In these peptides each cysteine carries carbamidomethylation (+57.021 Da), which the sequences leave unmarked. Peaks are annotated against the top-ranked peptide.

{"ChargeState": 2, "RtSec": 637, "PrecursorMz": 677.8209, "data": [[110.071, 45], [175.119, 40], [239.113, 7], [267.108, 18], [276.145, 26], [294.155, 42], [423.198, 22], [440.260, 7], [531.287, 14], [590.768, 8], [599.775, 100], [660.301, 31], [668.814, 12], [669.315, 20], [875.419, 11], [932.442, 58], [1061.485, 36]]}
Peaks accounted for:
175.119	y1 +R
531.287	y4 +QLD
875.419	y7 +TQD
932.442	y8 +G
1061.485	y9 +E
599.775	y10++ +H
294.155	b3 +GVH
423.198	b4 +E
590.768	b11++
276.145	b3-H2O
668.814	parent-H2O++
239.113	HE-CO internal
267.108	HE internal
110.071	Imm-H
Putative peptide: GVHEGTQDQLDR
Match confidence: 0.99
Formula: C54H87N19O22
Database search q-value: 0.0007
Observed mass: 1353.627 Da
Order not shown by the fragments: G1-V2, T6-D8, Q9-D11

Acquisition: Metaproteomic analysis of biological traces recovered from historical garments to identify proteins from humans, microbes and other organisms. Thirteen textile samples were analysed. Peptides were generated by digestion with trypsin. Instrument of acquisition: Orbitrap Astral.